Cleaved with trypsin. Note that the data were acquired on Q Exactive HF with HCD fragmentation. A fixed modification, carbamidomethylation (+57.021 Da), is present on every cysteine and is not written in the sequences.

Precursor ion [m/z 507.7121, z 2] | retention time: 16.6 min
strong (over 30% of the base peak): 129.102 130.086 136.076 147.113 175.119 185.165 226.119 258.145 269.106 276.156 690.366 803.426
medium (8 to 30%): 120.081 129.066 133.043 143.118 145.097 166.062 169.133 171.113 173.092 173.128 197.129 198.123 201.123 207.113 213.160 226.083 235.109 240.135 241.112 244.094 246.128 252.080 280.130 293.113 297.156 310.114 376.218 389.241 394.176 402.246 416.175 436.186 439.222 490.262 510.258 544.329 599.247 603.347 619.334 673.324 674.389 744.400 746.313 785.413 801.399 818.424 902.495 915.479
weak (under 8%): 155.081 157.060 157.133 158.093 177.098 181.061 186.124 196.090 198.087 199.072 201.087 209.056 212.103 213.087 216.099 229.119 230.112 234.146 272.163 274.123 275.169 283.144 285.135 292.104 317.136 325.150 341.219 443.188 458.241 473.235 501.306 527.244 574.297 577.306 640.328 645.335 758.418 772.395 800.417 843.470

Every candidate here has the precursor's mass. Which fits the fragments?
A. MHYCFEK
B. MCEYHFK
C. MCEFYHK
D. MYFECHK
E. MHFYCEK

The answer is E. Series b and y, matched ions: 4 for A, 1 for B, 1 for C, 1 for D and 7 for E.

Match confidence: 0.95
Annotation: 129.10 y1-H2O; 147.11 y1; 136.08 imm Y; 130.09 y1-NH3; 258.15 y2-H2O; 276.16 y2; 269.11 b2; 120.08 imm F; 746.31 y5; 133.04 imm C(cam); 436.19 y3; 241.11 a2; 599.25 y4; 416.18 b3
Probably mixed in: LVEAINTQK, 2+, precursor 508.29. Ions: 213.16 b2; 275.17 y2; 376.22 y3; 490.26 y4; 603.35 y5; 803.43 y7; 902.50 y8